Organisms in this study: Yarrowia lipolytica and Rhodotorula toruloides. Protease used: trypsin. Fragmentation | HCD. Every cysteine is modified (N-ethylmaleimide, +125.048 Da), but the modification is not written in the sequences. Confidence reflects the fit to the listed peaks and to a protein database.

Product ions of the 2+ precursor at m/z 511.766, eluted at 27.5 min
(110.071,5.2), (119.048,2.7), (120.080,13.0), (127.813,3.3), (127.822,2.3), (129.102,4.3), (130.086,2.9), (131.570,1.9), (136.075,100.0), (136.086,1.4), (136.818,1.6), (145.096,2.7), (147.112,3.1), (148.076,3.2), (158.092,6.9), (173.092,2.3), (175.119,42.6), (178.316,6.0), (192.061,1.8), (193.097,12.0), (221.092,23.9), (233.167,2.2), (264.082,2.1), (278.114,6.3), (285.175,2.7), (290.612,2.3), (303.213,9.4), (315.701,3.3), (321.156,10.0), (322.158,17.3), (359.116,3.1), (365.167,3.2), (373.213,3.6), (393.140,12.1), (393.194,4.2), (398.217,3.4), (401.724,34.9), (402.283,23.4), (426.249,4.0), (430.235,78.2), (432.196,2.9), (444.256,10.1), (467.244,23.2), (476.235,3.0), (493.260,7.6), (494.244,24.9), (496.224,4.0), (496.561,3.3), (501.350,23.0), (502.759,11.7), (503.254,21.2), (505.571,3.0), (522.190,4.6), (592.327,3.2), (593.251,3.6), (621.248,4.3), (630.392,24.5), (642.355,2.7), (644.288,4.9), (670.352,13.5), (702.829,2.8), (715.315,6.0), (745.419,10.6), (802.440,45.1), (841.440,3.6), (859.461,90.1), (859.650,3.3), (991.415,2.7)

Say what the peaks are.
147.112 -> y(1)+; 303.213 -> y(2)+; 402.283 -> y(3)+; 501.350 -> y(4)+; 630.392 -> y(5)+; 315.701 -> y(5)++; 393.140 -> b(3)+; 621.248 -> b(5)+; 129.102 -> y(1)-H2O+; 130.086 -> y(1)-NH3+; 502.759 -> prec-H2O++; 503.254 -> prec-NH3++; 136.075 -> imm. Y

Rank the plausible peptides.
{"DNYEVVRK": "95%"}

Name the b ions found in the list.
b3 and b5.

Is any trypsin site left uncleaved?
After R7; 1 in total.